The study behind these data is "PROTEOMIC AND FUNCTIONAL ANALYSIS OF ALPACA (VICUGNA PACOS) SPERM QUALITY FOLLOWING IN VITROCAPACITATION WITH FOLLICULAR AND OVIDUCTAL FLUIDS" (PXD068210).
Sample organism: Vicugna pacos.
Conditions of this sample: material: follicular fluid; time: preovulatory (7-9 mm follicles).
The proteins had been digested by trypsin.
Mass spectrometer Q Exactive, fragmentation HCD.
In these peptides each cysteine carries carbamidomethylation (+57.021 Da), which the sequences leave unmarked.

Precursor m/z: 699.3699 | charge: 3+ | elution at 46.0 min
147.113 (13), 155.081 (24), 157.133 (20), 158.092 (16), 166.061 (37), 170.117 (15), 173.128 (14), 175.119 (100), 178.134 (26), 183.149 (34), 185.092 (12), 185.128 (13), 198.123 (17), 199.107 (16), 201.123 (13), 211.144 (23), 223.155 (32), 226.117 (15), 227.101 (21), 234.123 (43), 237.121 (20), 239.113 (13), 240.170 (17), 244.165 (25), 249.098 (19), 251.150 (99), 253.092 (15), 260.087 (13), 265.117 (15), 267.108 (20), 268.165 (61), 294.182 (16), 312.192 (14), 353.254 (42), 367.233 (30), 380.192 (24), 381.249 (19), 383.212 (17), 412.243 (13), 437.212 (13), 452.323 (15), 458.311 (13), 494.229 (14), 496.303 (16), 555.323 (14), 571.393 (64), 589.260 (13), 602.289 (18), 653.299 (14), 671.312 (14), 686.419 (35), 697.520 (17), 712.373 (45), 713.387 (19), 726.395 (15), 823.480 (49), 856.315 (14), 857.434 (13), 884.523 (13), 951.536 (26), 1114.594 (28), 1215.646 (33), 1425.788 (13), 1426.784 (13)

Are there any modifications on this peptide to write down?
No, none.

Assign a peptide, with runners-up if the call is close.
1) LHEGFSPITYQHDLALVR - firm, 99%

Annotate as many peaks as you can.
- y1 +R, 175.119
- y4 +ALV, 458.311
- y5 +L, 571.393
- y6 +D, 686.419
- y7 +H, 823.480
- y7²⁺, 412.243
- y8 +Q, 951.536
- y9 +Y, 1114.594
- y10 +T, 1215.646
- y12 +PI, 1425.788
- y12²⁺, 713.387
- b2 +LH, 251.150
- b3 +E, 380.192
- b4 +G, 437.212
- b6 +FS, 671.312
- y1-NH3, 158.092
- b6-H2O, 653.299
- a2, 223.155
- PIT-H2O internal, 294.182
- PIT internal, 312.192
- y12 isotope, 1426.784

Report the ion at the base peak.
m/z 175.119 represents y1, namely the last residue (R), charge 1+.

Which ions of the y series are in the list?
y1, y4, y5, y6, y7, y8, y9, y10 and y12.